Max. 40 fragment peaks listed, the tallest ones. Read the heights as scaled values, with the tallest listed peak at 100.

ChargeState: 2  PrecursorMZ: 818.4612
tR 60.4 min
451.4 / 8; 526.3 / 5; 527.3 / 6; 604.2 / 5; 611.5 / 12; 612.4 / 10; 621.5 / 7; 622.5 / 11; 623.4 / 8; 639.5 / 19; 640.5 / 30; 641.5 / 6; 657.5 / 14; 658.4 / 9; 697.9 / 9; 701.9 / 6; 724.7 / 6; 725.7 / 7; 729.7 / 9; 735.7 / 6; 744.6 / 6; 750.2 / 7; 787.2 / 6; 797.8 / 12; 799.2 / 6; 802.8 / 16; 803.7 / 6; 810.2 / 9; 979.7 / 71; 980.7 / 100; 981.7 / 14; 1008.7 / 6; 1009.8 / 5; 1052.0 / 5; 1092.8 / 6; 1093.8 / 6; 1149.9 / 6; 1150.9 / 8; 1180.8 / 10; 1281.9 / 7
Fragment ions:
  451.4 y1 +K[TMTpro]
  611.5 y2 +C[Carbamidomethyl]
  724.7 y3 +I
  979.7 y6 +PSA
  1092.8 y7 +L
  657.5 b6
  526.3 b5-H2O
  527.3 b5-NH3
  639.5 b6-H2O
  1008.7 b10-NH3
  640.5 b6-NH3 or y9 2+
Rank 1: NQLTSLPSAIC[Carbamidomethyl]K[TMTpro]
How sure: firm, 99%
Other possibilities: none
Modified residues: carbamidomethylation on C11 and a TMTpro tag on K12
Calculated monoisotopic mass: 1634.8986 Da
Precursor mass error: +5.6 ppm
Matched intensity: 36%
Cleavages seen: 5 of 11
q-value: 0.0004
Protein: Protein flightless-1 homolog (FLII, Q13045)
Observed mass: 1634.908 Da

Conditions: Sample species: Homo sapiens. The sample: strain: Ramos; material: cells. Peptides were generated by digestion with trypsin. MS/MS fragmentation: CID. Low-resolution MS/MS; allow 0.5 m/z on fragment masses.